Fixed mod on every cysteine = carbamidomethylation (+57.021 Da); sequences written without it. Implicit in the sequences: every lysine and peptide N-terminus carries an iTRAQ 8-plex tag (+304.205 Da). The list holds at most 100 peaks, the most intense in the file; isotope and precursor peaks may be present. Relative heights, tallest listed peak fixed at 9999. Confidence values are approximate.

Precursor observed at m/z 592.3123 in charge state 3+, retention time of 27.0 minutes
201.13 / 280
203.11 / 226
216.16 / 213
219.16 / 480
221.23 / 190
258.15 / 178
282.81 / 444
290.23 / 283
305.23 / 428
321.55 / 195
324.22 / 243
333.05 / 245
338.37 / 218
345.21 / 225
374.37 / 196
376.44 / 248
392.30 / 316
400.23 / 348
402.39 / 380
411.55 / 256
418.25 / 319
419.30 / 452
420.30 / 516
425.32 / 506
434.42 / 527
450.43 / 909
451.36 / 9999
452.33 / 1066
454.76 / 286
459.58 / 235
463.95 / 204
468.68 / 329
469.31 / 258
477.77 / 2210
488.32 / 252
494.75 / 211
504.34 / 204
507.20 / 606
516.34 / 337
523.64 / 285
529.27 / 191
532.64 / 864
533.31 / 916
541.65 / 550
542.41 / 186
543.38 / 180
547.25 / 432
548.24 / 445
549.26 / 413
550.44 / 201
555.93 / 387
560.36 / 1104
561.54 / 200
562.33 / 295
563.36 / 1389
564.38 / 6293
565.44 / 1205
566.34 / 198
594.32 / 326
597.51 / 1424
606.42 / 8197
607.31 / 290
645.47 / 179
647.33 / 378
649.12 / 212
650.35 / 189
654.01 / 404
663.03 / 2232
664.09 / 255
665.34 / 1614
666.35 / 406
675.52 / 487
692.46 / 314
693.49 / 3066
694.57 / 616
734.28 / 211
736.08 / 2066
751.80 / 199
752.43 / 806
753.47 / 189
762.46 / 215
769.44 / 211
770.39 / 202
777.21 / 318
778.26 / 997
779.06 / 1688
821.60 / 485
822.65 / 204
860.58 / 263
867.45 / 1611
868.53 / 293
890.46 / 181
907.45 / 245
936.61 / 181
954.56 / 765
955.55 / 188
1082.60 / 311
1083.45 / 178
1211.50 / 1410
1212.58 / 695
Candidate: SDSASDSQEIK
Estimated probability: 99%
Mods: only the fixed ones | Molecular formula: C59[13C]14H123N19[15N]2O29 | Calculated mass: 1773.9206 Da | From protein: Glycylpeptide N-tetradecanoyltransferase (Nmt2, A0A8I5ZLL5) | Position in protein: 66-76
Peaks accounted for: b1 at 392.30, y1 at 451.36, y1+i at 452.33, y5²⁺ at 454.76, b7²⁺ at 477.77, b8-H2O²⁺ at 532.64, y7²⁺ at 555.93, y2 at 564.38, y2+i at 565.44, b3 at 594.32, b9-H2O²⁺ at 597.51, b9²⁺ at 606.42, b4-H2O at 647.33, b10²⁺ at 663.03, b4 at 665.34, b4+i at 666.35, y10²⁺ at 692.46, y3 at 693.49, y3+i at 694.57, b5 at 752.43, b5+i at 753.47, y4 at 821.60, y4+i at 822.65, b6 at 867.45, b6+i at 868.53, b7 at 954.56, b7+i at 955.55, b8 at 1082.60, b8+i at 1083.45, b9 at 1211.50, b9+i at 1212.58

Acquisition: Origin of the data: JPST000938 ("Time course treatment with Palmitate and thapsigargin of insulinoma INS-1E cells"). Sample species: Rattus rattus. Protease used: trypsin. Acquisition details: instrument LTQ Orbitrap Velos, fragmentation CID. The fragment scans are low resolution (about ±0.5 m/z).